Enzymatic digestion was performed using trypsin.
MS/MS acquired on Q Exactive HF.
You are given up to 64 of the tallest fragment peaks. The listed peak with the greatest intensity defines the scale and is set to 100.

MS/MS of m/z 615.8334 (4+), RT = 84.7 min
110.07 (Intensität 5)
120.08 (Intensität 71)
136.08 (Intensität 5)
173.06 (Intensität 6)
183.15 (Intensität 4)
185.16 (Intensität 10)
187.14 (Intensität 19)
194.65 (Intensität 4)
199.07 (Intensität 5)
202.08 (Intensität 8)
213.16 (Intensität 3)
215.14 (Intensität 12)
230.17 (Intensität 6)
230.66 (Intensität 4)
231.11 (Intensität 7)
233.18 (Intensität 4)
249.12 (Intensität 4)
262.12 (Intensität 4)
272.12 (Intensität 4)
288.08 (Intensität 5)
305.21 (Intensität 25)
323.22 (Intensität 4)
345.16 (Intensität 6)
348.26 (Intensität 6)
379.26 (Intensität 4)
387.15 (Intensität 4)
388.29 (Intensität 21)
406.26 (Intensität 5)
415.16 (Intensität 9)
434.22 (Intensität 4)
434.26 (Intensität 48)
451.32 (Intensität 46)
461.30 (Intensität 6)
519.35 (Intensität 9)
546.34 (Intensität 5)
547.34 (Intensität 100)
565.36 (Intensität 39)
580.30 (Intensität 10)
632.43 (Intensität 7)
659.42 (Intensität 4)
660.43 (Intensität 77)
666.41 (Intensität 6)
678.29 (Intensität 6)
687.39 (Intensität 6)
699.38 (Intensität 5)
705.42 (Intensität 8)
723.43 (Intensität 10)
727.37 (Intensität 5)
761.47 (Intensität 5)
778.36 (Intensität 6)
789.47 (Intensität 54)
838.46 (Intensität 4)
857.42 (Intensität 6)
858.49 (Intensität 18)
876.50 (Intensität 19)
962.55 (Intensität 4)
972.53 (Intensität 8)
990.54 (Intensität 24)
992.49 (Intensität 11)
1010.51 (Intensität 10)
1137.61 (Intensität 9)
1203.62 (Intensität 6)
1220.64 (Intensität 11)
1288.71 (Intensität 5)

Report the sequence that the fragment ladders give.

The 4+ precursor ion, m/z 615.8334, has neutral mass 2459.304 Da.

Beginning at water plus a proton (19.018), read the y ions from the C-terminus:
y1 451.32: +432.30 = K(+304.21)
y2 565.36: +114.04 = N
y3 666.41: +101.05 = T
y4 723.43: +57.02 = G
y5 838.46: +115.03 = D
y7 1010.51: +172.05 = a gap (could be D + G, in either order)
How far from the last y ion to MH+? 1449.80 = an unassigned stretch

b series (read from the N-terminus; start 1.007, a proton):
b1 434.26: +433.25 = E with the terminal +304.21
b2 547.34: +113.08 = L/I
b3 660.43: +113.09 = L/I
b4 789.47: +129.04 = E
b5 876.50: +87.03 = S
b6 990.54: +114.04 = N
b7 1137.61: +147.07 = F

Given the precursor mass, the b ion at 1137.61 and the y ion at 1010.51 break bonds that are 313.20 apart: an unassigned stretch

These singly charged ions give only part of the sequence: (tmtpro)-ELLESNF{313.20}{172.05}DGTNK(tmtpro). L is written for L/I.

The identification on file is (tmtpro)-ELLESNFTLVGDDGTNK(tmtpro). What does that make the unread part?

Gap 313.20 -> TLV (313.200)
Gap 172.05 -> GD (172.048)
Peptide mass: 2459.304 Da (calculated).

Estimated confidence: high, 99%
Annotated peaks:
120.08 → immonium F
173.06 → int(GD)
185.16 → int(LV-CO)
187.14 → int(TL-CO)
202.08 → int(SN)
213.16 → int(LV)
215.14 → int(TL)
231.11 → int(FT-H2O)
249.12 → int(FT)
262.12 → int(NF)
272.12 → int(VGD)
288.08 → int(GDD)
305.21 → whole tag
387.15 → int(VGDD)
406.26 → a1
434.26 → b1
451.32 → y1
519.35 → a2
547.34 → b2
565.36 → y2
632.43 → a3
660.43 → b3
666.41 → y3
705.42 → y4-H2O
723.43 → y4
727.37 → y11-NH3(2+)
761.47 → a4
789.47 → b4
838.46 → y5
858.49 → b5-H2O
876.50 → b5
962.55 → a6
972.53 → b6-H2O
990.54 → b6
992.49 → y7-H2O
1010.51 → y7
1137.61 → b7
1220.64 → b8-H2O